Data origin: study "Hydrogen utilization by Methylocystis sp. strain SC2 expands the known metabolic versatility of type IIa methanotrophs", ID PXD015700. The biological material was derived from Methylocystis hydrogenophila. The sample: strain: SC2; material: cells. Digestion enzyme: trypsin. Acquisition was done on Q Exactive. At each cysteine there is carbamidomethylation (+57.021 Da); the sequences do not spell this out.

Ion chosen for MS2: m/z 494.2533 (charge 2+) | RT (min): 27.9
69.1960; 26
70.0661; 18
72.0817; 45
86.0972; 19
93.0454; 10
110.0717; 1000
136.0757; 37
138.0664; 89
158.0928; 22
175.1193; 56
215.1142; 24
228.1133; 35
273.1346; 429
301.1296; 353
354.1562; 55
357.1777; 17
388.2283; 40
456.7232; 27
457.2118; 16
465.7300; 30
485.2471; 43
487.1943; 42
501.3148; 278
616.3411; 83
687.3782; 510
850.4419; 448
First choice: HYADLGVGR, probability 99%
Modified residues: none | Elemental formula: C43H66N14O13 | Calculated monoisotopic mass: 986.4934 Da | Error: -1.3 ppm | Backbone bonds with an ion: 6 of 8 | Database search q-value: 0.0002 | Order not shown by the fragments: G6-G8
Explained peaks: 72.0817 (V immonium), 86.0972 (L/I immonium), 110.0717 (H immonium), 136.0757 (Y immonium), 158.0928 (y1-NH3), 175.1193 (y1), 215.1142 (y2-NH3), 273.1346 (a2), 301.1296 (b2), 354.1562 (b3-H2O), 357.1777 (int(ADLG)), 388.2283 (y4), 485.2471 (precursor-H2O++), 487.1943 (b4), 501.3148 (y5), 616.3411 (y6), 687.3782 (y7), 850.4419 (y8)